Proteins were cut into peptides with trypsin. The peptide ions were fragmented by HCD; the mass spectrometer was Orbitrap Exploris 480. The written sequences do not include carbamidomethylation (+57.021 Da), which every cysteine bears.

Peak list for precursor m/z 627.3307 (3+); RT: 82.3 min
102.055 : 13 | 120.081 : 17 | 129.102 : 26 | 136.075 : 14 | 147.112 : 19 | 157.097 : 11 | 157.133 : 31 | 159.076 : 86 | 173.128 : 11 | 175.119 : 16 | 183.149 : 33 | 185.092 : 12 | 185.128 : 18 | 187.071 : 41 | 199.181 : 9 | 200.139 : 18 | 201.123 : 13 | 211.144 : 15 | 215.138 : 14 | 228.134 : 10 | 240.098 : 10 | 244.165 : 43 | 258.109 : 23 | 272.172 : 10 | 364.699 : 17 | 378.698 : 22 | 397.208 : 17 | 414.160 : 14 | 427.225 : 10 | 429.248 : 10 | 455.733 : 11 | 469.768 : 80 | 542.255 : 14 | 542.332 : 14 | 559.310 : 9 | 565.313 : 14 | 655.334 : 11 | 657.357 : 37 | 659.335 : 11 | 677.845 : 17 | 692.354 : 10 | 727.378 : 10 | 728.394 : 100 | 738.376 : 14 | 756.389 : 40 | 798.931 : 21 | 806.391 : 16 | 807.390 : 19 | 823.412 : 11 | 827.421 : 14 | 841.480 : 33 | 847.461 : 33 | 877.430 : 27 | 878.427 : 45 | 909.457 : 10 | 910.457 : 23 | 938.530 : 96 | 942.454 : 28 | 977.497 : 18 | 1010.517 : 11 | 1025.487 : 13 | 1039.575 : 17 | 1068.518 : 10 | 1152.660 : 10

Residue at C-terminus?
It is lysine (K).

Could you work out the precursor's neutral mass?
1878.970 Da, where the mass equals 3 times (m/z − 1.00728).

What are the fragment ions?
129.102  y1-H2O+
147.112  y1+
157.097  internal PS-CO
157.133  internal LA-CO
159.076  a2+
183.149  internal PL-CO
185.092  internal PS
185.128  internal LA
187.071  b2+
200.139  internal LN-CO
211.144  internal PL
215.138  internal LT
228.134  internal LN
244.165  y2+
364.699  y7++
397.208  internal PLAD
414.160  internal PSND
429.248  y4+
469.768  y9++
542.255  internal PSNDK
542.332  y5+
657.357  y6+
728.394  y7+
798.931  y15++
841.480  y8+
847.461  y16++
938.530  y9+
942.454  b9+
1039.575  y10+
1152.660  y11+

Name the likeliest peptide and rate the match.
1) DAPSNDKLTPLADLNAPK: 99%

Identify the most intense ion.
m/z 728.394, ion y7+, the last 7 residues (ADLNAPK), charge 1+.

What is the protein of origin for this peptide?
Iron(III)-binding periplasmic protein (fbpA, Q1MAH1, Rhizobium johnstonii), residues 302 to 319 (shared; other genes: 10).